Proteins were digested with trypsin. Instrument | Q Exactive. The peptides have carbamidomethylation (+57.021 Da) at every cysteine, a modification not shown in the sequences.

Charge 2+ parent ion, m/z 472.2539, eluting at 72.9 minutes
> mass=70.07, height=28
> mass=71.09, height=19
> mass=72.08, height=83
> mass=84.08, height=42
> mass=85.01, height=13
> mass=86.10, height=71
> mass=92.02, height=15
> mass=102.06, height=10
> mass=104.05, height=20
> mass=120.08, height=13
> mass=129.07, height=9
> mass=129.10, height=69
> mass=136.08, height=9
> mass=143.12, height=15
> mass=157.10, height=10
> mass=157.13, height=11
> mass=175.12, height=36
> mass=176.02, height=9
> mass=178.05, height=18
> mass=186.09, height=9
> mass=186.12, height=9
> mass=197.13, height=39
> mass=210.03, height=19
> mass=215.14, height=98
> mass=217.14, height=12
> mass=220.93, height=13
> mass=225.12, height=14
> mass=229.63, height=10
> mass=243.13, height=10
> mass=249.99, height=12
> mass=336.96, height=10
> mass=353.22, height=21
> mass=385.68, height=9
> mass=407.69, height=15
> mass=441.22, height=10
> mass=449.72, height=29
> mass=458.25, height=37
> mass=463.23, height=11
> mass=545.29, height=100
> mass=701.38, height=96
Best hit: EIGVSPWR (secure, 98%)
Mods: none
Molecular formula: C43H66N12O12
Intensity explained: 61%
Precursor neutral mass: 942.493 Da
Interpreted peaks:
> mass=70.07, height=28, id=Imm-P
> mass=71.09, height=19, id=?
> mass=72.08, height=83, id=Imm-V
> mass=84.08, height=42, id=?
> mass=85.01, height=13, id=?
> mass=86.10, height=71, id=Imm-L/I
> mass=92.02, height=15, id=?
> mass=102.06, height=10, id=a1
> mass=104.05, height=20, id=?
> mass=120.08, height=13, id=?
> mass=129.07, height=9, id=?
> mass=129.10, height=69, id=int. GV-28
> mass=136.08, height=9, id=?
> mass=143.12, height=15, id=?
> mass=157.10, height=10, id=int. GV
> mass=157.13, height=11, id=?
> mass=175.12, height=36, id=y1
> mass=176.02, height=9, id=?
> mass=178.05, height=18, id=?
> mass=186.09, height=9, id=?
> mass=186.12, height=9, id=?
> mass=197.13, height=39, id=?
> mass=210.03, height=19, id=?
> mass=215.14, height=98, id=a2
> mass=217.14, height=12, id=?
> mass=220.93, height=13, id=?
> mass=225.12, height=14, id=b2-18
> mass=229.63, height=10, id=?
> mass=243.13, height=10, id=b2
> mass=249.99, height=12, id=?
> mass=336.96, height=10, id=?
> mass=353.22, height=21, id=?
> mass=385.68, height=9, id=?
> mass=407.69, height=15, id=?
> mass=441.22, height=10, id=?
> mass=449.72, height=29, id=?
> mass=458.25, height=37, id=y3
> mass=463.23, height=11, id=?
> mass=545.29, height=100, id=y4
> mass=701.38, height=96, id=y6